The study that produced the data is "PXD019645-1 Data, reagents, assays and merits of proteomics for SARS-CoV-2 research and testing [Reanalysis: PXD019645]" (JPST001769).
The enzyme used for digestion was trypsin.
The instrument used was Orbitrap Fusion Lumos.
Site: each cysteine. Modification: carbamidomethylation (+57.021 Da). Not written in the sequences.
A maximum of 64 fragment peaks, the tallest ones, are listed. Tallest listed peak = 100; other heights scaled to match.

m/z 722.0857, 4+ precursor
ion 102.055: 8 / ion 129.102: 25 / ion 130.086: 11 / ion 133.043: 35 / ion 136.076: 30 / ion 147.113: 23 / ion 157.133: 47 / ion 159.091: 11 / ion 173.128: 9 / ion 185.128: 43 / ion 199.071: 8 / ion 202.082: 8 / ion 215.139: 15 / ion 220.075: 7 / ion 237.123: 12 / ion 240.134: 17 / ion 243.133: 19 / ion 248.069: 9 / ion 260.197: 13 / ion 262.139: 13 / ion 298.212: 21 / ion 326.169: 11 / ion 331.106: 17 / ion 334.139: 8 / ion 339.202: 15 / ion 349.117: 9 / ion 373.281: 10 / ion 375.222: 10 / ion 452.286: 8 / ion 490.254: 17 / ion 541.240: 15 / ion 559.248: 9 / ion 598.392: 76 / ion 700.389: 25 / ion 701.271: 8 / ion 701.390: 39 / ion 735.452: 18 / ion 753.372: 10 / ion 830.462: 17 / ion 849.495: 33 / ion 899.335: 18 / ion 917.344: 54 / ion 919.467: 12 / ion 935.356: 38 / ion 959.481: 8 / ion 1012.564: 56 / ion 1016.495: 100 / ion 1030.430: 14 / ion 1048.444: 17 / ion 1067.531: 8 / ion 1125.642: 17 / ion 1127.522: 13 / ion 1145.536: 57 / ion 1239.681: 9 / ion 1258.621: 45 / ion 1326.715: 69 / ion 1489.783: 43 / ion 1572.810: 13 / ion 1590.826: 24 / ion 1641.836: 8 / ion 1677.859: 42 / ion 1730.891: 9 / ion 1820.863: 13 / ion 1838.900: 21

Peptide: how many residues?
23 residues in total.

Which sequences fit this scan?
EKWDCESICSTYSNLYNHPQLIK
Est. probability: 99%

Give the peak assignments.
102.055 -> a1+; 129.102 -> y1-H2O+; 130.086 -> y1-NH3+; 133.043 -> Imm-C(cam); 136.076 -> Imm-Y; 147.113 -> y1+; 159.091 -> Imm-W; 202.082 -> int. SN; 220.075 -> int. CS-CO; 240.134 -> b2-H2O+; 248.069 -> int. CS; 260.197 -> y2+; 331.106 -> int. CST-H2O; 339.202 -> int. PQL; 349.117 -> int. CST; 373.281 -> y3+; 452.286 -> int. PQLI; 541.240 -> b4-H2O+; 559.248 -> b4+; 598.392 -> y5+; 701.271 -> b5-H2O+; 735.452 -> y6+; 849.495 -> y7+; 917.344 -> b7-H2O+; 935.356 -> b7+; 1012.564 -> y8+; 1030.430 -> b8-H2O+; 1048.444 -> b8+; 1125.642 -> y9+; 1239.681 -> y10+; 1326.715 -> y11+; 1489.783 -> y12+; 1572.810 -> y13-H2O+; 1590.826 -> y13+; 1677.859 -> y14+; 1820.863 -> y15-NH3+

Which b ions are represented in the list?
b4, b7 and b8.